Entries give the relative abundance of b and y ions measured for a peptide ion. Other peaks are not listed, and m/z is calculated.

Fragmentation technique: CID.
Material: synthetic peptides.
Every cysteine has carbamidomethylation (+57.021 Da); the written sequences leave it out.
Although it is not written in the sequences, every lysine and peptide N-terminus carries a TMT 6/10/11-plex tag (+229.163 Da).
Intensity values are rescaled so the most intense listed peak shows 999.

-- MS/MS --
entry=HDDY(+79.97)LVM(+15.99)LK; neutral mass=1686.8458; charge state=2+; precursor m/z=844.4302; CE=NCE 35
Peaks
  367.229 , 170 = b1
  368.235 , 20 = y4^2
  376.276 , 430 = y1
  477.202 , 20 = b5^2
  482.256 , 480 = b2
  489.360 , 240 = y2
  597.283 , 999 = b3
  600.254 , 20 = b7^2
  636.395 , 210 = y3
  735.464 , 130 = y4
  953.397 , 140 = b5
  1052.465 , 340 = b6
  1091.577 , 629 = y6
  1199.500 , 140 = b7
  1206.604 , 370 = y7
  1312.585 , 240 = b8
  1321.631 , 230 = y8

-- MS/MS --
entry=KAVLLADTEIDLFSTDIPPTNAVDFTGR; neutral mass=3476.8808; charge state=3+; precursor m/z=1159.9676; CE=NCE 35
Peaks
  480.257 , 30 = y4
  585.387 , 30 = b7^2
  587.428 , 130 = b1
  595.283 , 50 = y5
  644.338 , 10 = y12^2
  658.465 , 10 = b2
  694.352 , 20 = y6
  700.432 , 40 = b9^2
  756.974 , 30 = b10^2
  757.534 , 40 = b3
  765.389 , 20 = y7
  814.487 , 150 = b11^2
  869.426 , 10 = y16^2
  871.029 , 200 = b12^2
  879.432 , 20 = y8
  925.968 , 30 = y17^2
  944.563 , 330 = b13^2
  980.480 , 40 = y9
  983.702 , 40 = b5
  988.079 , 90 = b14^2
  1038.603 , 80 = b15^2
  1040.023 , 40 = y19^2
  1054.739 , 60 = b6
  1077.532 , 100 = y10
  1096.117 , 999 = b16^2
  1104.545 , 70 = y20^2
  1169.766 , 60 = b7
  1174.585 , 999 = y11
  1201.185 , 30 = b18^2
  1248.100 , 20 = y23^2
  1249.712 , 10 = b19^2
  1270.813 , 20 = b8
  1287.669 , 100 = y12
  1300.235 , 20 = b20^2
  1304.642 , 10 = y24^2
  1357.257 , 50 = b21^2
  1361.185 , 20 = y25^2
  1392.775 , 40 = b22^2
  1399.856 , 30 = b9
  1402.696 , 80 = y13
  1442.310 , 80 = b23^2
  1499.823 , 60 = b24^2
  1503.744 , 40 = y14
  1512.940 , 30 = b10
  1573.357 , 90 = b25^2
  1590.776 , 70 = y15
  1623.881 , 80 = b26^2
  1627.967 , 30 = b11
  1652.392 , 40 = b27^2
  1737.844 , 30 = y16
  1741.051 , 20 = b12
  1850.928 , 10 = y17
  1888.120 , 10 = b13

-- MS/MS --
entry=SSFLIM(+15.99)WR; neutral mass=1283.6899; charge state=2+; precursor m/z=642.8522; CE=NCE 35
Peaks
  317.202 , 260 = b1
  361.198 , 220 = y2
  404.234 , 220 = b2
  508.234 , 150 = y3
  551.303 , 320 = b3
  621.318 , 290 = y4
  664.387 , 559 = b4
  734.402 , 140 = y5
  777.471 , 999 = b5
  881.470 , 140 = y6
  924.506 , 729 = b6
  968.502 , 280 = y7
  1110.586 , 330 = b7

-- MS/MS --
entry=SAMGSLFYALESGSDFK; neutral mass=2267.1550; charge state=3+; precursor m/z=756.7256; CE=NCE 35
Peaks
  376.276 , 522 = y1
  388.239 , 45 = b2
  519.280 , 45 = b3
  523.344 , 568 = y2
  556.295 , 159 = y8^2
  576.301 , 68 = b4
  591.814 , 23 = y9^2
  638.371 , 250 = y3
  663.333 , 91 = b5
  673.346 , 68 = y10^2
  725.403 , 500 = y4
  746.880 , 114 = y11^2
  776.417 , 999 = b6
  782.425 , 500 = y5
  846.938 , 23 = y13^2
  869.457 , 318 = y6
  923.486 , 272 = b7
  940.969 , 23 = y15^2
  998.499 , 136 = y7
  1086.549 , 227 = b8
  1111.583 , 227 = y8
  1157.586 , 272 = b9
  1182.620 , 23 = y9
  1270.670 , 159 = b10
  1399.713 , 68 = b11

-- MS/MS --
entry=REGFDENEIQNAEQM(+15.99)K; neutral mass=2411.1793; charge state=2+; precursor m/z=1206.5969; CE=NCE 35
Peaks
  834.431 , 999 = b5
  963.473 , 111 = b6
  1561.744 , 111 = b11
  1578.763 , 555 = y11
  1761.824 , 333 = b13

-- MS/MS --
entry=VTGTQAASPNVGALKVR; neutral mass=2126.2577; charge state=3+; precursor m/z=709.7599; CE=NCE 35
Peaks
  274.187 , 30 = y2
  316.226 , 10 = y3^2
  329.239 , 260 = b1
  372.768 , 30 = y4^2
  408.287 , 20 = y5^2
  430.286 , 170 = b2
  436.798 , 60 = y6^2
  486.332 , 110 = y7^2
  487.308 , 120 = b3
  543.353 , 30 = y8^2
  588.355 , 180 = b4
  591.880 , 999 = y9^2
  631.445 , 110 = y3
  635.396 , 619 = y10^2
  670.914 , 210 = y11^2
  716.414 , 280 = b5
  744.529 , 110 = y4
  770.462 , 190 = y13^2
  787.451 , 320 = b6
  815.566 , 100 = y5
  820.986 , 110 = y14^2
  849.497 , 400 = y15^2
  858.488 , 490 = b7
  872.588 , 589 = y6
  900.020 , 619 = y16^2
  927.546 , 360 = b15^2
  945.520 , 789 = b8
  971.656 , 120 = y7
  977.080 , 500 = b16^2
  1085.699 , 90 = y8
  1156.616 , 70 = b10
  1182.752 , 529 = y9
  1255.684 , 30 = b11
  1269.784 , 190 = y10
  1340.821 , 90 = y11
  1383.743 , 20 = b13
  1411.858 , 50 = y12

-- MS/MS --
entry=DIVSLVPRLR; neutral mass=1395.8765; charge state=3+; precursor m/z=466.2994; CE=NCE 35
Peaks
  175.119 , 230 = y1
  271.182 , 160 = y4^2
  288.203 , 60 = y2
  320.716 , 90 = y5^2
  345.197 , 360 = b1
  377.258 , 120 = y6^2
  420.774 , 100 = y7^2
  444.304 , 210 = y3
  458.281 , 290 = b2
  470.309 , 20 = y8^2
  526.851 , 999 = y9^2
  541.357 , 559 = y4
  555.348 , 310 = b8^2
  557.350 , 140 = b3
  611.890 , 210 = b9^2
  640.425 , 60 = y5
  644.382 , 240 = b4
  753.509 , 20 = y6
  757.466 , 350 = b5
  840.541 , 30 = y7
  856.534 , 60 = b6